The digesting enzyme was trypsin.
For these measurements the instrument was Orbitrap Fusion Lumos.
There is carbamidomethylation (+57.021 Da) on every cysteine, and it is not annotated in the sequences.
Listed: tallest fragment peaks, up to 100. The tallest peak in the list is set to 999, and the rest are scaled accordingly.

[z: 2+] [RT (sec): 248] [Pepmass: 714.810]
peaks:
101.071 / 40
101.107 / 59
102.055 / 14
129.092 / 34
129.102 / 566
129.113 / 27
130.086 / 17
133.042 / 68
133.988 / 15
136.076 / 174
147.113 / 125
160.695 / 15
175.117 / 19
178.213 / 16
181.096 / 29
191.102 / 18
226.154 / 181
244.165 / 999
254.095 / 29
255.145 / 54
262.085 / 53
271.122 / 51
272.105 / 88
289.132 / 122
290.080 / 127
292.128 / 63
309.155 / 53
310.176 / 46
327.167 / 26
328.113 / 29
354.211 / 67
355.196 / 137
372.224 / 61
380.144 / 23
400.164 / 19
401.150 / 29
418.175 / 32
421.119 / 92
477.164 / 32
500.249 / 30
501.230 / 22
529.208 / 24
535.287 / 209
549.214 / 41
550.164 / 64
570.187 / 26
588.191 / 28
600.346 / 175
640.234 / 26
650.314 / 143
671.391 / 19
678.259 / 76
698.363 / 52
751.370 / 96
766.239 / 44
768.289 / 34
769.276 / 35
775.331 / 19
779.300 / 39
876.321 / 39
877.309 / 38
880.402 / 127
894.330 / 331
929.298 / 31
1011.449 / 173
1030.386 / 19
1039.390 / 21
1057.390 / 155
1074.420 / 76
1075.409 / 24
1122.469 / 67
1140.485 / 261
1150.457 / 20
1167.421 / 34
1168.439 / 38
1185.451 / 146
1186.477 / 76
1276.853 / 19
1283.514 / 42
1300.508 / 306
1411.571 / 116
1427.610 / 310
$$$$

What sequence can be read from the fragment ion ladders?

Precursor neutral mass is 1427.605 Da (m/z 714.810, charge state 2+).

Reading the y ions from the C-terminus, with water plus a proton (19.018) as the start:
y1 147.113: +128.095 = K
y2 244.165: +97.052 = P
y3 372.224: +128.059 = Q
y4 535.287: +163.063 = Y
y5 650.314: +115.027 = D
y6 751.370: +101.056 = T
y7 880.402: +129.032 = E
y8 1011.449: +131.047 = M
y9 1140.485: +129.036 = E
y10 1300.508: +160.023 = C(+57.02)
How far from the last y ion to MH+? 128.10 = K

b series, read from the N-terminus, starting from a proton (1.007):
b2 289.132: +288.125 = possibly C(+57.02) + K
b3 418.175: +129.043 = E
b4 549.214: +131.039 = M
b5 678.259: +129.045 = E
b6 779.300: +101.041 = T
b7 894.330: +115.030 = D
b8 1057.390: +163.060 = Y
b9 1185.451: +128.061 = Q
Step from the final b ion to the whole peptide (MH+ - H2O): 225.15 = possibly K + P

The sequence assigned to this spectrum is KCEMETDYQPK, and its computed mass is 1427.606 Da.

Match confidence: confident, 99%
Peak labels:
101.071 immonium Q
101.107 a1
102.055 immonium E
129.102 y1-18
130.086 y1-17
133.042 immonium C(cam)
136.076 immonium Y
147.113 y1
226.154 y2-18
244.165 y2
262.085 int. CE-28
271.122 b2-18
272.105 b2-17
289.132 b2
290.080 int. CE
292.128 int. YQ
354.211 y3-18
355.196 y3-17
372.224 y3
380.144 int. TDY
400.164 b3-18
401.150 b3-17
418.175 b3
421.119 int. CEM
477.164 int. METD
529.208 b8(2+)
535.287 y4
549.214 b4
550.164 int. CEME
650.314 y5
678.259 b5
751.370 y6
779.300 b6
876.321 b7-18
877.309 b7-17
880.402 y7
894.330 b7
1011.449 y8
1039.390 b8-18
1057.390 b8
1122.469 y9-18
1140.485 y9
1168.439 b9-17
1185.451 b9
1300.508 y10